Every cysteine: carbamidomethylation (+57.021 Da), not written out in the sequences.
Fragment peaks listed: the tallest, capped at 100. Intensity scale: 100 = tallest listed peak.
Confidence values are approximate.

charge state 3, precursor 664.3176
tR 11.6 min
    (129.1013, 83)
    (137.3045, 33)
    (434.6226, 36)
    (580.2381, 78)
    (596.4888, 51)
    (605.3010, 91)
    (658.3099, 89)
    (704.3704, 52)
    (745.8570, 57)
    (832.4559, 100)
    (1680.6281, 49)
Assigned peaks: y12++ (580.2381), b5 (605.3010), b6 +V (704.3704), b7 +K (832.4559), b15++ (745.8570), y1-H2O (129.1013), precursor-H2O+++ (658.3099)
Likeliest peptide: RVFSDVKPGTSSGGDHGCK 0.60
Observed mass: 1989.931 Da

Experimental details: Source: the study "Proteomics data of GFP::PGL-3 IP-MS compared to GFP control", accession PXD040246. Source organism: Caenorhabditis elegans. Experimental condition: material: embryos; treatment: heat stress (26 °C); extract: GFP-Trap immunoprecipitation. The peptides result from digestion with trypsin. Setup: Orbitrap Exploris 480, HCD.